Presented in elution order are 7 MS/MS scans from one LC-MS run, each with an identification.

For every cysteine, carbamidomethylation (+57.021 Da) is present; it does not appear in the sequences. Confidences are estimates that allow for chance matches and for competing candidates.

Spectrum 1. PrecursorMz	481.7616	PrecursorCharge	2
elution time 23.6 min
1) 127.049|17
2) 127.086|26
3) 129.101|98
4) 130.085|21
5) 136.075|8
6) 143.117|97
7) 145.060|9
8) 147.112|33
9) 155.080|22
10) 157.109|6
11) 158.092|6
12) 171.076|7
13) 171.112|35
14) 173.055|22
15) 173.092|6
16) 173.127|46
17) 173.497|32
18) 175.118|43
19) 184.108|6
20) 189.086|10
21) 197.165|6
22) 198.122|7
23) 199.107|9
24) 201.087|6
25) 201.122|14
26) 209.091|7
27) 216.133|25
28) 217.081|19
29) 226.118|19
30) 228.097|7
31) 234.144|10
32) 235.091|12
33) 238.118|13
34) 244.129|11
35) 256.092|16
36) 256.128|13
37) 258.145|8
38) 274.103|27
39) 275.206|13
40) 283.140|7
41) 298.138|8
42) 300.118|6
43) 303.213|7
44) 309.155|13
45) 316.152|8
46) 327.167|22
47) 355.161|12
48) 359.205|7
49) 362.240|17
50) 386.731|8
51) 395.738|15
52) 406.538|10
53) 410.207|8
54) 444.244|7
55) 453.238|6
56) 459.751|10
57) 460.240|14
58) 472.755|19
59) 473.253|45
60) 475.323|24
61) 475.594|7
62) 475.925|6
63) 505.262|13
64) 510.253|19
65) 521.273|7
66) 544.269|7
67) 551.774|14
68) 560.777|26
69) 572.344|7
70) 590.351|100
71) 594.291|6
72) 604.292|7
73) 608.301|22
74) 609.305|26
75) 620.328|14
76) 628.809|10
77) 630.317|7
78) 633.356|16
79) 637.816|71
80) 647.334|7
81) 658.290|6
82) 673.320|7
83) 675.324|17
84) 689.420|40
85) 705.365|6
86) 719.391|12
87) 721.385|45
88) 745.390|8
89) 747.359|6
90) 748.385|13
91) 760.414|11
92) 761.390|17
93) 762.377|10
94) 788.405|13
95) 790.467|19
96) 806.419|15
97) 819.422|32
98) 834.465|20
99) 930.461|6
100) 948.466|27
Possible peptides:
1. GDTVDLSKK, probability 99%
Chemical formula: C40H71N11O16
Error: +0.6 ppm
Bonds covered: 7 of 8
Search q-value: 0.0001
Protein match: Alpha-N-acetylglucosaminidase (Naglu, O88325)
Ions assigned: {"y5": 590.35, "y1-H2O": 129.10, "precursor-NH3^2": 473.25, "y6": 689.42, "y1": 147.11, "b3": 274.10, "y4": 475.32, "b2": 173.06, "y1-NH3": 130.09, "precursor-H2O^2": 472.76, "y7": 790.47, "y3": 362.24, "b3-H2O": 256.09, "y7^2": 395.74, "y2": 275.21, "b4-H2O": 355.16, "a2": 145.06, "y7-H2O^2": 386.73, "internal-DTV": 316.15, "internal-DTV-H2O": 298.14, "y8-H2O^2": 444.24, "y5-H2O": 572.34}

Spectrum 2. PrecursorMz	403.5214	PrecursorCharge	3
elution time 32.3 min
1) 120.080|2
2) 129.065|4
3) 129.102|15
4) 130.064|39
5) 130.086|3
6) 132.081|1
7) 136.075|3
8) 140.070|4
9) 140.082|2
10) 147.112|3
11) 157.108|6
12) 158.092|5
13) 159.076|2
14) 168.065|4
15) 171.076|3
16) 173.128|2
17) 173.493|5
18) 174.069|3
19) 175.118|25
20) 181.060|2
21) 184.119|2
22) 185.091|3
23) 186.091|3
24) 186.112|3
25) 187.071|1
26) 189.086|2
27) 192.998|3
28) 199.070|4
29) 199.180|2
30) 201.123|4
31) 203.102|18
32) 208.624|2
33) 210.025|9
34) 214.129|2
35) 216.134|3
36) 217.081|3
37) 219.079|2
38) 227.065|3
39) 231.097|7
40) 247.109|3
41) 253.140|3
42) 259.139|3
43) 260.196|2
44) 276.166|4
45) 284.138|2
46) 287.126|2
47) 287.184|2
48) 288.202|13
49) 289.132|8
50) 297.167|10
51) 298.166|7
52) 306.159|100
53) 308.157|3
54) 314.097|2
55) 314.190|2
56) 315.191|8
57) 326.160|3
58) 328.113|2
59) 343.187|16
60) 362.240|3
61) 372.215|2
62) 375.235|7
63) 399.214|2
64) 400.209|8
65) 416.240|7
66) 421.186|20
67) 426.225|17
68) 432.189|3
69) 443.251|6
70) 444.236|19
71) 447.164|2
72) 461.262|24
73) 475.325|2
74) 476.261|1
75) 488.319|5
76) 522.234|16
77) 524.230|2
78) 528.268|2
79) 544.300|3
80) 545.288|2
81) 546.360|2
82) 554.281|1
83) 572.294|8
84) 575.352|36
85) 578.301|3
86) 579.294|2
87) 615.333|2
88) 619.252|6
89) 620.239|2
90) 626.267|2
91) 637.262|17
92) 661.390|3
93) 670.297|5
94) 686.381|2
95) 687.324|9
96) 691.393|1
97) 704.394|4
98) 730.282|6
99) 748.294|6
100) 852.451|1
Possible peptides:
1. RWTQDTDMR, probability 99%
Chemical formula: C49H77N17O17S
Error: +1.6 ppm
Bonds covered: 7 of 8
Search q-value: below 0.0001
Protein match: Beta-glucuronidase (Gusb, P12265)
Ions assigned: {"y2": 306.16, "y1": 175.12, "y3": 421.19, "b3": 444.24, "y5": 637.26, "b3-H2O": 426.23, "y4": 522.23, "b2": 343.19, "b5": 687.32, "a2": 315.19, "b4": 572.29, "y2-NH3": 289.13, "a3": 416.24, "y1-H2O": 157.11, "y5-H2O": 619.25, "y6-NH3": 748.29, "y1-NH3": 158.09, "b5-NH3": 670.30, "internal-DT-H2O": 199.07, "a4": 544.30, "internal-DT": 217.08, "b2-NH3": 326.16, "internal-DT-CO": 189.09, "y5-NH3": 620.24, "b4-H2O": 554.28}

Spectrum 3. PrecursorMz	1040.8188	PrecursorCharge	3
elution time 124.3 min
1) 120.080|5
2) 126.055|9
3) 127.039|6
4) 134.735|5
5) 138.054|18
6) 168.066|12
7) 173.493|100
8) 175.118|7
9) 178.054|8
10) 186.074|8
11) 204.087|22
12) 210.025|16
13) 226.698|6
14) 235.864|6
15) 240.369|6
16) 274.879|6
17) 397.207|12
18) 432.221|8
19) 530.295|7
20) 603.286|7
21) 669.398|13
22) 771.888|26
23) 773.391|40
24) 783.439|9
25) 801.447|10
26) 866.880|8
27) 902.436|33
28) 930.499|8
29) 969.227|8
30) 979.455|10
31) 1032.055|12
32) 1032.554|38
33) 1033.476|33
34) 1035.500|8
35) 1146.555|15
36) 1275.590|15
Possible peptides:
1. KSVSQATVENCMENPGLELMEGGNLEQR, probability 90%
Chemical formula: C126H210N38O48S3
Error: +0.8 ppm
Bonds covered: 12 of 27
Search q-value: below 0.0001
Protein match: Sodium/nucleoside cotransporter 2 (Slc28a2, O88627)
Ions assigned: {"y7": 773.39, "y8": 902.44, "y9": 1033.48, "y14^2": 771.89, "y10": 1146.56, "y11": 1275.59, "internal-PGLE": 397.21, "b8": 801.45, "b8-H2O": 783.44, "b9": 930.50, "y3": 432.22, "b16^2": 866.88, "b19-H2O^2": 1035.50, "y1": 175.12, "b5": 530.30}

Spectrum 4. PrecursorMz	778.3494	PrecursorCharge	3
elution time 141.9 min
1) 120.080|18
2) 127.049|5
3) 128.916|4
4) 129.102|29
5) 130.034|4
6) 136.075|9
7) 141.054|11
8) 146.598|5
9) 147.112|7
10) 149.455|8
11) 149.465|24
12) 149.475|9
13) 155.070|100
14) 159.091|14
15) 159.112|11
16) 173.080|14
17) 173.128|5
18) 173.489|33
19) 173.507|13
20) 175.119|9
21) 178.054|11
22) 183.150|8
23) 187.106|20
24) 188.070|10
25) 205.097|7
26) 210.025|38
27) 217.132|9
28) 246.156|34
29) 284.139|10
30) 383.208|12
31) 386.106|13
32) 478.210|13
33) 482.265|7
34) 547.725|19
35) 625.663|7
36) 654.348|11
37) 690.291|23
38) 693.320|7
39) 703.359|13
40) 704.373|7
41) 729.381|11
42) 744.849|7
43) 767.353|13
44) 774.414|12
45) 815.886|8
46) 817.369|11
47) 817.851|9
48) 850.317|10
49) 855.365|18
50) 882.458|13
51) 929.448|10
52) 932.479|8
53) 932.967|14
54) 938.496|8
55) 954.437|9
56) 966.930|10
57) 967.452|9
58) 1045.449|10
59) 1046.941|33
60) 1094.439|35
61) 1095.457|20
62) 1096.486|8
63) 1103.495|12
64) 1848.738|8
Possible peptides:
1. SVVPWVNDQDVPFCPDCGNK, probability 90%
Chemical formula: C101H149N27O33S2
Error: +0.5 ppm
Bonds covered: 6 of 19
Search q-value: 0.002
Protein match: Rabenosyn-5 (Rbsn, Q80Y56)
Ions assigned: {"y9": 1094.44, "y1-H2O": 129.10, "y6": 690.29, "b2": 187.11, "y9^2": 547.73, "Imm-F": 120.08, "Imm-W": 159.09, "y4": 478.21, "a2": 159.11, "y7": 850.32, "y1": 147.11}

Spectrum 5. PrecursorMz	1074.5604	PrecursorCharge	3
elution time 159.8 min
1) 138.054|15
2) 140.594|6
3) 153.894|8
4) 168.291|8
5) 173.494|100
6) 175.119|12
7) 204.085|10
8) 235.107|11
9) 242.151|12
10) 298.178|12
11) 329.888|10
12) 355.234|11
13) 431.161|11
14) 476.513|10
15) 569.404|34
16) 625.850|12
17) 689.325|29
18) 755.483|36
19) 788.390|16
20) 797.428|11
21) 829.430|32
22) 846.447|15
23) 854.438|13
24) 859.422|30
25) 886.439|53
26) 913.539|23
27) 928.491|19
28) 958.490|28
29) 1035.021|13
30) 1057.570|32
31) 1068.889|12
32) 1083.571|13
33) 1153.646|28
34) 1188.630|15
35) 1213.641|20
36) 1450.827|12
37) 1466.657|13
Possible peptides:
1. QGLYDRLPPLPVTPGM[+15.9949]EGAGVVVAVGEGVGDR, probability 90%
Chemical formula: C141H229N39O45S
Error: +1.3 ppm
Bonds covered: 11 of 31
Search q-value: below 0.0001
Protein match: Synaptic vesicle membrane protein VAT-1 homolog (Vat1, Q62465)
Ions assigned: {"y19^2": 886.44, "b7-NH3": 829.43, "y11": 1057.57, "y9": 859.42, "y7": 689.33, "b10": 1153.65, "y10": 958.49, "y13": 1213.64, "y8": 788.39, "b7": 846.45, "y25^2": 1188.63, "y22^2": 1035.02, "y19-CH4SO^2": 854.44, "y1": 175.12, "precursor-NH3^3": 1068.89, "b13": 1450.83, "b11^2": 625.85, "internal-PVT": 298.18, "internal-PGM[+15.9949]E": 431.16, "internal-GVVV": 355.23}

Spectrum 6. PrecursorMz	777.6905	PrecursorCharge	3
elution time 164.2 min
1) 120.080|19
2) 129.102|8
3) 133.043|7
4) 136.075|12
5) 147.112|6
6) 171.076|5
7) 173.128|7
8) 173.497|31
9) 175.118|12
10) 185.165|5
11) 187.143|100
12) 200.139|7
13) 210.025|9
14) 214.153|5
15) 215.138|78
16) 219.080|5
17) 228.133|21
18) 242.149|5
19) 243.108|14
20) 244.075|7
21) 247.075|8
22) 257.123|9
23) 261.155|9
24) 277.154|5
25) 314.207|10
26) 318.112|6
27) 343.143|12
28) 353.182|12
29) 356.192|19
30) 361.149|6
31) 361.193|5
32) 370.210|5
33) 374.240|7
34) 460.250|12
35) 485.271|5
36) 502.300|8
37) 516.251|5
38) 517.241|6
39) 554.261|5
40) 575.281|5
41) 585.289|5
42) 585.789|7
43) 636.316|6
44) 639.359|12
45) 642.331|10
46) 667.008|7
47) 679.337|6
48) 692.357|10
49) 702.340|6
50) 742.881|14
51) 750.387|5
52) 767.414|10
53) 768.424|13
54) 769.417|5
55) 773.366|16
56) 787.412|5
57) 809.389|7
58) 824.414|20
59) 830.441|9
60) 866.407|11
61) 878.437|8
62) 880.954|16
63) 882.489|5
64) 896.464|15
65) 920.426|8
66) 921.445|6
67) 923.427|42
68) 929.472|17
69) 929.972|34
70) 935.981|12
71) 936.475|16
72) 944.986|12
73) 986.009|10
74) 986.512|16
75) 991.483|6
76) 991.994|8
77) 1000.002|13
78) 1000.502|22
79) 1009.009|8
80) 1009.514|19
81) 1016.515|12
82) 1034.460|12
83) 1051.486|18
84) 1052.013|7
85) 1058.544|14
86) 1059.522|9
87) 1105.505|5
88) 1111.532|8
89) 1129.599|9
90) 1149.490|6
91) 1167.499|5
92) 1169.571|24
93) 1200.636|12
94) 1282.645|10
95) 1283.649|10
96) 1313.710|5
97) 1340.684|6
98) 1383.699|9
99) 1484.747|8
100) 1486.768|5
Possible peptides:
1. MPPFTQAFCSLQGGSFDVADR, probability 99%
Chemical formula: C102H151N27O32S2
Error: +1.6 ppm
Bonds covered: 11 of 20
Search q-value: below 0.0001
Protein match: WD repeat- and FYVE domain-containing protein 4 (Wdfy4, E9Q2M9)
Ions assigned: {"y9": 923.43, "Imm-F": 120.08, "y10": 1051.49, "b7": 773.37, "y4": 460.25, "y10-NH3": 1034.46, "y1": 175.12, "y8": 866.41, "b8": 920.43, "Imm-C(cam)": 133.04, "y7": 809.39, "b10-H2O": 1149.49, "y10-H2O^2": 517.24, "b6": 702.34, "y5": 575.28, "b10": 1167.50}
Probable second peptide in the scan: TLVQQLYTTLCIEQHQLNK (3+, m/z 777.41): y1 147.11, b2 215.14, y2 261.16, b3 314.21, y3 374.24, y4 502.30, y5 639.36, y7 896.46

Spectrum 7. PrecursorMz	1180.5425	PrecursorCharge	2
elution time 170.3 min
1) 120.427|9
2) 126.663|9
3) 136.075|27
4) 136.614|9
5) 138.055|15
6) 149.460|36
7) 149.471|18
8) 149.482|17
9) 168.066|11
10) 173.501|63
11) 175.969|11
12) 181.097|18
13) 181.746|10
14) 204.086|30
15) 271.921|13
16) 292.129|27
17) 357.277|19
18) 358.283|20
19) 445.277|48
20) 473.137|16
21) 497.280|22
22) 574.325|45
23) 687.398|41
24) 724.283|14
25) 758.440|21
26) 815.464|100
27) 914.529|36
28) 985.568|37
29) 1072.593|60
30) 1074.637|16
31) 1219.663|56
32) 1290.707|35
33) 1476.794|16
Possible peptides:
1. YQGSCGACWAFSAVGALEGQLK, probability 99%
Chemical formula: C103H154N28O32S2
Error: -0.9 ppm
Bonds covered: 13 of 21
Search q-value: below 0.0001
Protein match: Cathepsin S (Ctss, O70370)
Ions assigned: {"y8": 815.46, "y11": 1072.59, "y12": 1219.66, "y4": 445.28, "y5": 574.33, "y6": 687.40, "y10": 985.57, "y9": 914.53, "y13": 1290.71, "b2": 292.13, "Imm-Y": 136.08, "y7": 758.44, "y14": 1476.79, "b7": 724.28}

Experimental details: Species: Mus musculus. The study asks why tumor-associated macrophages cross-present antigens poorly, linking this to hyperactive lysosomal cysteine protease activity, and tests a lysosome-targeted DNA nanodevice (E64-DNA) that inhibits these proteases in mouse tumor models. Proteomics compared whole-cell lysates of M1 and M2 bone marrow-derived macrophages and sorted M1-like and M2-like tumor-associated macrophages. Cells lysed in 4% sodium deoxycholate, reduced with DTT, alkylated with iodoacetamide, trypsin digested overnight, SDC removed by TFA precipitation, desalted on Oasis HLB µElution plate; LC-MS/MS on Orbitrap Fusion Lumos. The enzyme used for digestion was trypsin. Tandem mass spectra were obtained on Orbitrap Fusion Lumos by means of HCD fragmentation.